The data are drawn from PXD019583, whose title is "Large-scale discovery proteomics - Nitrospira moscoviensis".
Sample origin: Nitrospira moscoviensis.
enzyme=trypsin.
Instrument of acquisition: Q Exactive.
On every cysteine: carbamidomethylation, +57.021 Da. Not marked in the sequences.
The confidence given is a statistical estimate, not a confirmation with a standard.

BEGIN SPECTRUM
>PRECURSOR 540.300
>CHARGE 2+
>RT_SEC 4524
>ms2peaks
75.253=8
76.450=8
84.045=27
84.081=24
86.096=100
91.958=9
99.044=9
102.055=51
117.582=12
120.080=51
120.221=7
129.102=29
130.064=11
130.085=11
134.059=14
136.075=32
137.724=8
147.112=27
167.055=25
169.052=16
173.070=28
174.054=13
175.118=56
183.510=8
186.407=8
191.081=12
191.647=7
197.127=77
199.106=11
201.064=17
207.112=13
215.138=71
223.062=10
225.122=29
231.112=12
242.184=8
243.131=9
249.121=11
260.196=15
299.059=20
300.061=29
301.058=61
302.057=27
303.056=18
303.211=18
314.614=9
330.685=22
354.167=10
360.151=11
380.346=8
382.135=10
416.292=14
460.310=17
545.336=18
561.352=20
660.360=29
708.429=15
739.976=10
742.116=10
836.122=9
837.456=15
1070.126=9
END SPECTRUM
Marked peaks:
- y1 +K, 147.112
- y2 +L, 260.196
- y4 +SL, 460.310
- y5 +T, 561.352
- y6 +F, 708.429
- y7 +E, 837.456
- b2 +EL, 243.131
- y1-H2O, 129.102
- y1-NH3, 130.085
- y2-H2O, 242.184
- b2-H2O, 225.122
- b3-H2O, 354.167
- a1, 102.055
- a2, 215.138
- imm. E-H2O, 84.045
- imm. K-NH3, 84.081
- imm. L/I, 86.096
- imm. F, 120.080
Rank 1: ELEFTSLLK
Probability: 0.99
Formula: C50H82N10O16
Calculated monoisotopic mass: 1078.5910 Da
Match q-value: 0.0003
Protein match: DNA polymerase I (polA, A0A0K2GIU7)
Location: 270-278
Order not fixed by the main ion series: E1-L2, S6-L7